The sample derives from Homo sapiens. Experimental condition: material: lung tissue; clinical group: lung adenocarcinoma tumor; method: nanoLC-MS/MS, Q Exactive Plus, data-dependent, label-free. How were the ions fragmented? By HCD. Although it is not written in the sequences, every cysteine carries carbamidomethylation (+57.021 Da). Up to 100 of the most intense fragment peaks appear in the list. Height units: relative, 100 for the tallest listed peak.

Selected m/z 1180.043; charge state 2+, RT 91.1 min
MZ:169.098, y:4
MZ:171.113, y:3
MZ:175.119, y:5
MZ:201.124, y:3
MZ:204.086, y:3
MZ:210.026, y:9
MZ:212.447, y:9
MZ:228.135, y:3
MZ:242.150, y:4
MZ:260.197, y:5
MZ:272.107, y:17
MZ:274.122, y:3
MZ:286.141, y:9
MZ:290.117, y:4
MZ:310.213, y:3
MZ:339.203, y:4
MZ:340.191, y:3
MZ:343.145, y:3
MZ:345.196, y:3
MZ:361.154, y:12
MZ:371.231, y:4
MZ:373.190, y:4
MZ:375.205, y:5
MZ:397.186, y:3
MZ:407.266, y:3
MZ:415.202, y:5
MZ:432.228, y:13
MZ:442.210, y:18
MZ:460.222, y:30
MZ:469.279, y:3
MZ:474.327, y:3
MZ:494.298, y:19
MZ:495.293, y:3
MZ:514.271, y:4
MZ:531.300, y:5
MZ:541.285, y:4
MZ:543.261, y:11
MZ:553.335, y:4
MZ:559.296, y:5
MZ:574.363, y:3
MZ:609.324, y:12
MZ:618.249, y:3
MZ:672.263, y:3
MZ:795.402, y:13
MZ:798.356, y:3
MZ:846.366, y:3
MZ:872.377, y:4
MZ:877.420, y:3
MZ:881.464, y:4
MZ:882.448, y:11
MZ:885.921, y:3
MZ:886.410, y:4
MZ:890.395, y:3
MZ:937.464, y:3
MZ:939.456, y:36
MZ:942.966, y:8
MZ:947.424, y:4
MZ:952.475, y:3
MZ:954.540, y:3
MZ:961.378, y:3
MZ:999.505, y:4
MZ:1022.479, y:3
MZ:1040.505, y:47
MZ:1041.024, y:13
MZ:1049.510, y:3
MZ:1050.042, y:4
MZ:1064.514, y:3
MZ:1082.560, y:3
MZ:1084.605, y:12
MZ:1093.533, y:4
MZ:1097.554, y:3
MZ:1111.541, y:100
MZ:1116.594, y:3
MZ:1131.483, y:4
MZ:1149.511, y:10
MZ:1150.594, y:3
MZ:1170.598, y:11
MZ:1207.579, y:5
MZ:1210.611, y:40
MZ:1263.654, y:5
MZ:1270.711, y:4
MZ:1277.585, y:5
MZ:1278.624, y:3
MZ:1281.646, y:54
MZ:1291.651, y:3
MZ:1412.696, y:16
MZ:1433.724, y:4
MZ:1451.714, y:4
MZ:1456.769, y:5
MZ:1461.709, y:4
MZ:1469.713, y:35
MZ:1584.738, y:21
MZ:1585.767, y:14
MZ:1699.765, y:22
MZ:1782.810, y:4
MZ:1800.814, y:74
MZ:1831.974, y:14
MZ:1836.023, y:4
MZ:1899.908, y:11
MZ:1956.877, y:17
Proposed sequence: (ac)-SCLGVTDDGMAVATGSWDSFLK
Assignment confidence: 90%
Explained intensity: 54% | Neutral mass: 2358.071 Da | Order not fixed by the main ion series: S1-V5, G15-S16, L21-K22
Fragment ions:
1111.541 y10
1800.814 y17
1281.646 y12
1040.505 y9
1210.611 y11
939.456 y8
1469.713 y14
1699.765 y16
1584.738 y15
494.298 y4
1412.696 y13
795.402 y6
609.324 y5
260.197 y2
1782.810 y17-H2O
371.231 internal LGVT
1093.533 y10-H2O
242.150 internal AVA
373.190 internal MAVA
407.266 y3
274.122 internal CL
171.113 internal LG
201.124 internal VT